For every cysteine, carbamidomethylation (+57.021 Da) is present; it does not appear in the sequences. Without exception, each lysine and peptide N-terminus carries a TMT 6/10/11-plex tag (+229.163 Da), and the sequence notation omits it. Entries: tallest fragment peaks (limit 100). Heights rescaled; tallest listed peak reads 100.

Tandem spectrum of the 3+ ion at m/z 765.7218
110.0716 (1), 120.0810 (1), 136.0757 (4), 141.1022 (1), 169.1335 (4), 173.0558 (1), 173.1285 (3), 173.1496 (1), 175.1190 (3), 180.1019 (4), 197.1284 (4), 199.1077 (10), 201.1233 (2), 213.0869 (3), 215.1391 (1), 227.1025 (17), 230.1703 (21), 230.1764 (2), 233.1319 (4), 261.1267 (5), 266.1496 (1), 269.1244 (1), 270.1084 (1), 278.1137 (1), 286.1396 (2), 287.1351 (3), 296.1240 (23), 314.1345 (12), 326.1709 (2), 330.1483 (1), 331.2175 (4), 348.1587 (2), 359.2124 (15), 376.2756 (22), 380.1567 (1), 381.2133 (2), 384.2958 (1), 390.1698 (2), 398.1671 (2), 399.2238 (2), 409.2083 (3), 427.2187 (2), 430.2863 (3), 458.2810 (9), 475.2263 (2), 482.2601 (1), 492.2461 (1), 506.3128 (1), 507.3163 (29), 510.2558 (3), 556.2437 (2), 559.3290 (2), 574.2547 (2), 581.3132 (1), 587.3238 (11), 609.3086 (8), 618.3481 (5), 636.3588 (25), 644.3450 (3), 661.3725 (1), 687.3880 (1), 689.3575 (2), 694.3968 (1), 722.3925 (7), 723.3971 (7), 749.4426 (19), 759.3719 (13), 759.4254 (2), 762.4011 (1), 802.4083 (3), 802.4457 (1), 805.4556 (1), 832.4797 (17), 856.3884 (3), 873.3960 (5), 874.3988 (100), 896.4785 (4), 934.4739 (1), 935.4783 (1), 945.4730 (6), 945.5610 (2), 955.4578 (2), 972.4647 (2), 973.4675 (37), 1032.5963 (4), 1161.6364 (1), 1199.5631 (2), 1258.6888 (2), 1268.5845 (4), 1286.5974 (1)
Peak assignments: y1 +K 376.2756 | y2 +M 507.3163 | y3 +E 636.3588 | y4 +L 749.4426 | y5 +M(+15.99) 896.4785 | b1 +E 359.2124 | b2 +V 458.2810 | b3 +E 587.3238 | b4 +G 644.3450 | b5 +D 759.3719 | b6 +D 874.3988 | b7 +V 973.4675 | b9 +PE 1199.5631 | b10 +S 1286.5974 | y3-H2O 618.3481 | y5-CH4SO 832.4797 | y6-CH4SO 945.5610 | y7-CH4SO 1032.5963 | y8-CH4SO 1161.6364 | y9-CH4SO 1258.6888 | b6-H2O 856.3884 | b7-H2O 955.4578 | b10-H2O 1268.5845 | a1 331.2175 | a2 430.2863 | a3 559.3290 | a7 945.4730 | internal-VP-CO 169.1335 | internal-GD 173.0558 | internal-SI-CO 173.1285 | internal-VP 197.1284 | internal-PE-CO 199.1077 | internal-SI 201.1233 | internal-PE 227.1025 | internal-IM(+15.99)-CO 233.1319 | internal-IM(+15.99) 261.1267 | internal-VEG 286.1396 | internal-PES-H2O 296.1240 | internal-PES 314.1345 | internal-VPE 326.1709 | internal-SIM(+15.99)-H2O 330.1483 | internal-SIM(+15.99) 348.1587 | internal-M(+15.99)LE 390.1698 | internal-PESI 427.2187 | internal-PESIM(+15.99) 574.2547 | cleaved tag 230.1703
Best hit: EVEGDDVPESIM(+15.99)LEMK
ID confidence: 99%
Other possibilities: none in contention
Mods: oxidation on M12 | Molecular formula: C92[13C]8H165N19[15N]2O35S2 | Calculated monoisotopic mass: 2294.1427 Da | Explained intensity: 83% | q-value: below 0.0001 | Protein match: Heterogeneous nuclear ribonucleoprotein U-like protein 2 (HNRNPUL2, Q1KMD3) | Organism: Homo sapiens

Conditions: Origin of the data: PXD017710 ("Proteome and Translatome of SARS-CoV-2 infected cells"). The material is from Homo sapiens. Experimental condition: run type: fraction series; material: cells; fraction: 2. Digest: trypsin. Run on Q Exactive HF, fragmented with HCD.